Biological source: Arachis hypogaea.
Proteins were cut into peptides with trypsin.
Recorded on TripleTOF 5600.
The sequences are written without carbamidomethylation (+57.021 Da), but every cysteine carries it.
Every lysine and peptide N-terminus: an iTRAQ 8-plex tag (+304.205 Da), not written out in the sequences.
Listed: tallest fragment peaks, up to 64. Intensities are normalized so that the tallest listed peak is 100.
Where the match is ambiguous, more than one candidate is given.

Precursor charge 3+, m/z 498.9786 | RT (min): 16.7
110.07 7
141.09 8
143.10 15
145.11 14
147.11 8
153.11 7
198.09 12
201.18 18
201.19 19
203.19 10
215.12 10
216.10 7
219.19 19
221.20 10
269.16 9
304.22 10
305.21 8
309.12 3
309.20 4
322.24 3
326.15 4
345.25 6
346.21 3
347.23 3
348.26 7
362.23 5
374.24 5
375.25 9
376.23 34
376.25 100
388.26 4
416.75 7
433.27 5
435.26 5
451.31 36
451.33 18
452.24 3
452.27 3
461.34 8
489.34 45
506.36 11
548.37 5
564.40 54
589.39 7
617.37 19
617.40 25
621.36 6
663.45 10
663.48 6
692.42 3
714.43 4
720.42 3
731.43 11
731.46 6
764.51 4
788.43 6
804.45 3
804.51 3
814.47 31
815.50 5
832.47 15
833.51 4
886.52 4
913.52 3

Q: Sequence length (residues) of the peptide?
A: Length: 8 residues.

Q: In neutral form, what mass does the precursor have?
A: 1493.914 Da, found by subtracting 1.00728 from the m/z and multiplying the difference by 3.

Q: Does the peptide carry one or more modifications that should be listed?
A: No.

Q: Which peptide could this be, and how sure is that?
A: ALQNTVLK
Confidence: 99%
Other possibilities: nothing close

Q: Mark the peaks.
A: {"a1": 348.26, "b1": 376.25, "y1": 451.31, "a2": 461.34, "b2": 489.34, "y2": 564.40, "a3": 589.39, "b3": 617.40, "y3": 663.48, "b4": 731.43, "y4": 764.51, "b5-H2O": 814.47, "b5": 832.47, "b6-H2O": 913.52}

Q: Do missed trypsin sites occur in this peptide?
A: Zero missed sites.